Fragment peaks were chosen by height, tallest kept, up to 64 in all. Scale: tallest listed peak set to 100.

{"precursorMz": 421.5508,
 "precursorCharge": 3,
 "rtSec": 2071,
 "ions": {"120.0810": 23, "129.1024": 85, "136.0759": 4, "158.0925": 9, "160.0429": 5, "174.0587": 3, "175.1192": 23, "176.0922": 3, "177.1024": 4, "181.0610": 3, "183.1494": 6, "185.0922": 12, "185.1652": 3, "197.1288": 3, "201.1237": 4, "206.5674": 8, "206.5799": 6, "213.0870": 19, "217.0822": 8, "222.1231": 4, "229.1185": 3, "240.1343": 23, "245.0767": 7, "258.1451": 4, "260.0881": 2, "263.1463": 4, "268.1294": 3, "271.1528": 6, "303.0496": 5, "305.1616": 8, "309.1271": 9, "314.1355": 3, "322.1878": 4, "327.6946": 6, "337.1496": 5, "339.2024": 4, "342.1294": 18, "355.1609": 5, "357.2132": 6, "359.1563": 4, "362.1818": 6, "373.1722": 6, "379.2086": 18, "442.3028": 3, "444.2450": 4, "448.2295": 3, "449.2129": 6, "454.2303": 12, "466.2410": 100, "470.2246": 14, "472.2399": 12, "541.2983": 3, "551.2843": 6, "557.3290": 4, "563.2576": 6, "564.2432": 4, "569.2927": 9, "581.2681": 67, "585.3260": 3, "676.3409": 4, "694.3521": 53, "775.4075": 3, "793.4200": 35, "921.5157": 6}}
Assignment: PDEKVLDSGFR (99%)
PTMs: none
Error: +0.2 ppm
Order taken from the database: P1-D2
Peaks accounted for:
120.0810  imm(F)
158.0925  y1-NH3
175.1192  y1
185.0922  a2
201.1237  LD-CO internal
213.0870  b2
217.0822  DE-CO internal
229.1185  LD internal
240.1343  EK-H2O internal
245.0767  DE internal
258.1451  EK internal
260.0881  DSG internal
305.1616  y2-NH3
314.1355  a3
322.1878  y2
339.2024  EKV-H2O internal
342.1294  b3
355.1609  DEK-H2O internal
357.2132  EKV internal
362.1818  y3-NH3
373.1722  DEK internal
379.2086  y3
448.2295  y4-H2O
449.2129  y4-NH3
466.2410  y4
470.2246  b4
472.2399  DEKV internal
541.2983  a5
551.2843  b5-H2O
563.2576  y5-H2O
564.2432  y5-NH3
569.2927  b5
581.2681  y5
676.3409  y6-H2O
694.3521  y6
775.4075  y7-H2O
793.4200  y7
921.5157  y8

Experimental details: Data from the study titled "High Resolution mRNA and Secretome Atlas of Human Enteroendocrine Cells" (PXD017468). The sample originates from Homo sapiens. Experimental condition: material: organoid conditioned medium; treatment: forskolin; dose: 10 µM; time: 24 h secretion after 5 days differentiation; extract: 10 kDa filtrate, endogenous peptides. The proteins had been digested by trypsin. MS instrument: Q Exactive HF | fragmentation: HCD.